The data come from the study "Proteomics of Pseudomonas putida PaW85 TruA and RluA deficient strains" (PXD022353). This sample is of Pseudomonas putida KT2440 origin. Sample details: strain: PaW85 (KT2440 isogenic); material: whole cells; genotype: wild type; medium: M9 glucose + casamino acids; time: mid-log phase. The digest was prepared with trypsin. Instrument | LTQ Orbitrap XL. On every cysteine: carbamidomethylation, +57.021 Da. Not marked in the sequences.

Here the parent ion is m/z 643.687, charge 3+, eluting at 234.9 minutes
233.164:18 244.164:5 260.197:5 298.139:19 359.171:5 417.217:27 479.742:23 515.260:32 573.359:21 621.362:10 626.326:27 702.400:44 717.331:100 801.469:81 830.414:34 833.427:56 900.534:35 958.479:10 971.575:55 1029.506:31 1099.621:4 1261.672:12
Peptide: DRITACIQAVVEALELK
Reliability: low, 55%
Other contenders: ERITGCIQAVVEALELK, very low, 35%
Peaks accounted for, taking the likeliest candidate: 260.197 is y2, 359.171 is b6^2, 479.742 is b8^2, 515.260 is b9^2, 573.359 is y5, 702.400 is y6, 717.331 is b6, 801.469 is y7, 830.414 is b7, 900.534 is y8, 958.479 is b8, 971.575 is y9, 1029.506 is b9, 1099.621 is y10